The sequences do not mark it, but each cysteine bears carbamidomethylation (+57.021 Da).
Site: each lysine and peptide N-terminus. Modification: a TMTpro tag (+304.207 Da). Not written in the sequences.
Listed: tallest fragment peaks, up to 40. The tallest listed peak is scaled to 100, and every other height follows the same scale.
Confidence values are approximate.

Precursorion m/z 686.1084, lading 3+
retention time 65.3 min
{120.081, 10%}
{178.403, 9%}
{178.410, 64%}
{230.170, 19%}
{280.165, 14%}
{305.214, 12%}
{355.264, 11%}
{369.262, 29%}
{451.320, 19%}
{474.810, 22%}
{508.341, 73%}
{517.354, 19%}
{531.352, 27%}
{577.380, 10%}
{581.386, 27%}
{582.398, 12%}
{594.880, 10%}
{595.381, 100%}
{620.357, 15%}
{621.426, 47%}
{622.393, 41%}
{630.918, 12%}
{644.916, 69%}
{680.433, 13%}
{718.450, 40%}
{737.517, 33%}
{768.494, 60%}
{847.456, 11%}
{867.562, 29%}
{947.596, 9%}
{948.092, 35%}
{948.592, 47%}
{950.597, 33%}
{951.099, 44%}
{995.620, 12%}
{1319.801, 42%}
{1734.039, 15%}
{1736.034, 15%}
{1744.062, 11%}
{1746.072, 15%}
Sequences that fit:
1. KPNLQVFLGK	0.99
Formula: C78[13C]21H165N17[15N]6O22 | Calculated mass: 2055.3026 Da | Bonds covered: 8 of 9 | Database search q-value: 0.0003 | Source protein: Kallikrein-6 (KLK6, Q92876) | Position in protein: 65-74 | Measured neutral mass: 2055.303 Da | Order not shown by the fragments: P2-N3
Matched peaks:
{120.081, 10%} [imm(F)]
{178.403, 9%} [unknown]
{178.410, 64%} [unknown]
{230.170, 19%} [unknown]
{280.165, 14%} [unknown]
{305.214, 12%} [whole tag]
{355.264, 11%} [unknown]
{369.262, 29%} [b1(2+)]
{451.320, 19%} [y1]
{474.810, 22%} [b3(2+)]
{508.341, 73%} [y2]
{517.354, 19%} [unknown]
{531.352, 27%} [b4(2+)]
{577.380, 10%} [unknown]
{581.386, 27%} [unknown]
{582.398, 12%} [unknown]
{594.880, 10%} [unknown]
{595.381, 100%} [b5(2+)]
{620.357, 15%} [unknown]
{621.426, 47%} [y3]
{622.393, 41%} [unknown]
{630.918, 12%} [unknown]
{644.916, 69%} [b6(2+)]
{680.433, 13%} [p-NH3(3+)]
{718.450, 40%} [b7(2+)]
{737.517, 33%} [b1]
{768.494, 60%} [y4]
{847.456, 11%} [unknown]
{867.562, 29%} [y5]
{947.596, 9%} [unknown]
{948.092, 35%} [unknown]
{948.592, 47%} [unknown]
{950.597, 33%} [unknown]
{951.099, 44%} [unknown]
{995.620, 12%} [y6]
{1319.801, 42%} [y9]
{1734.039, 15%} [unknown]
{1736.034, 15%} [unknown]
{1744.062, 11%} [unknown]
{1746.072, 15%} [unknown]

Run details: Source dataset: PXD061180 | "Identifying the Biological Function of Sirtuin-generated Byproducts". This one is from Homo sapiens. The sample: strain: HCT116; material: cell lysate; extract: soluble fraction after 48-58 °C heat gradient; multiplexed treatments: water control, O-acetyl-ADP-ribose, ADP-ribose, nicotinamide, NAD, AMP (1 mM each). The protease used was trypsin. Spectra were recorded on Orbitrap Fusion Lumos using HCD fragmentation.